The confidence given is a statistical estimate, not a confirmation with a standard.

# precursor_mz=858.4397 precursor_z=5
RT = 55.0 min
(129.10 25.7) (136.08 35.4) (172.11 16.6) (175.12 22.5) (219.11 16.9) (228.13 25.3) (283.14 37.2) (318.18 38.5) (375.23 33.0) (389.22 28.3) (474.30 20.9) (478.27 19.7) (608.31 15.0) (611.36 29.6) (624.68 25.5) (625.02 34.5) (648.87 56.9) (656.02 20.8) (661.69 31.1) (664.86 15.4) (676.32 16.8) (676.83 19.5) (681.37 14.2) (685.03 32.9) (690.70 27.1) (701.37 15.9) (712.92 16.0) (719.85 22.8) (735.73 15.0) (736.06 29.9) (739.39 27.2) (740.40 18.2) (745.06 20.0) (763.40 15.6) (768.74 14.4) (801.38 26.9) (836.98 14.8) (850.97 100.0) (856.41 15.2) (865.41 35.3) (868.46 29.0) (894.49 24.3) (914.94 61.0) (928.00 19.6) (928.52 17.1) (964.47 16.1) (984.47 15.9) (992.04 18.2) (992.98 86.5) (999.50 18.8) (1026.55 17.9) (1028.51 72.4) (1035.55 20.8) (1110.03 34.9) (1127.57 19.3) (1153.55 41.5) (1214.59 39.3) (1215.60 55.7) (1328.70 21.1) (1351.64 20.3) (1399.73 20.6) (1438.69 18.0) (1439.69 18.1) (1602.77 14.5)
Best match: VIDRLSRDELVKFEPGQSYAGVVQYSHSQMQEHVSLR
Assignment confidence: very strong, 99%
Chemical formula: C187H295N55O59S
Theoretical neutral mass: 4287.1495 Da
Intensity explained: 68%
Cleavages seen: 23 of 36
Protein: Collagen alpha-1(VI) chain (COL6A1, P12109)
Protein positions: 641-677
Residues the ladder does not order: V1-D8, E9-V11, F13-E14, P15-G16, S26-H27, S35-L36
Peak labels: Imm-Y at 136.08, y1 at 175.12, VQ internal at 228.13, PGQ internal at 283.14, y3 at 375.23, y4 at 474.30, b8^2 at 478.27, y5 at 611.36, b11^2 at 648.87, b17^3 at 661.69, b18^3 at 690.70, b12^2 at 712.92, y12^2 at 719.85, y6 at 740.40, b19^3 at 745.06, b20^3 at 768.74, y13^2 at 801.38, b14^2 at 850.97, y14-H2O^2 at 856.41, y14^2 at 865.41, y7 at 868.46, y15^2 at 914.94, b16^2 at 928.00, y16^2 at 964.47, y17-NH3^2 at 984.47, b17^2 at 992.04, y17^2 at 992.98, y8 at 999.50, b18-H2O^2 at 1026.55, y18^2 at 1028.51, b18^2 at 1035.55, y19^2 at 1110.03, y9 at 1127.57, y20^2 at 1153.55, y10 at 1214.59, y10 M+1 at 1215.60, y12 at 1438.69, y12 M+1 at 1439.69

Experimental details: Taxonomy: Homo sapiens. Recorded for this sample: clinical group: histologically normal; time: fetal; material: ovary; extract: basic reversed-phase peptide fractionation; method: basic reversed-phase fractionation, LTQ Orbitrap Elite; fraction: 13. The protein sample was treated with trypsin for digestion. The peptide ions were fragmented by HCD.